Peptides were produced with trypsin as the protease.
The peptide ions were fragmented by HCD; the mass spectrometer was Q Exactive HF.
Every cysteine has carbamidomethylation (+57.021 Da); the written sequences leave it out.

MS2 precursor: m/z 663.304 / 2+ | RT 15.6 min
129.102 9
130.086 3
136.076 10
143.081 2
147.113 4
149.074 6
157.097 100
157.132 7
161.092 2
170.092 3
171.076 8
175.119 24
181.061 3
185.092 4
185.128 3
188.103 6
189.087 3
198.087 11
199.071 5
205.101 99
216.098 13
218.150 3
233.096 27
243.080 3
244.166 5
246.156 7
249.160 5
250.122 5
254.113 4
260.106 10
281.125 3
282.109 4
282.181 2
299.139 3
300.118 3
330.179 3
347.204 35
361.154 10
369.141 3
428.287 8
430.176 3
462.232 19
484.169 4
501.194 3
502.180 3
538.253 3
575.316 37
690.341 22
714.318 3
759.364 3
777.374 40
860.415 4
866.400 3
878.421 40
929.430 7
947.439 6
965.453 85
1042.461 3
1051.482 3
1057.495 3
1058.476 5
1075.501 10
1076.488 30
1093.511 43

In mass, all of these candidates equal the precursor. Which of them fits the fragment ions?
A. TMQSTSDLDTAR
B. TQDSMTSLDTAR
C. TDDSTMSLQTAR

A, peptide TMQSTSDLDTAR.

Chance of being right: 99%
Labelled peaks: {"175.119": "y1", "246.156": "y2", "347.204": "y3", "462.232": "y4", "575.316": "y5", "690.341": "y6", "777.374": "y7", "878.421": "y8", "965.453": "y9", "1093.511": "y10", "233.096": "b2", "361.154": "b3", "330.179": "y3-NH3", "759.364": "y7-H2O", "860.415": "y8-H2O", "947.439": "y9-H2O", "1075.501": "y10-H2O", "1076.488": "y10-NH3", "538.253": "y10-H2O²⁺", "430.176": "b4-H2O", "205.101": "a2", "161.092": "ST-CO internal", "171.076": "ST-H2O internal", "188.103": "QS-CO internal", "189.087": "ST internal", "198.087": "QS-H2O internal", "216.098": "QS internal", "260.106": "MQ internal"}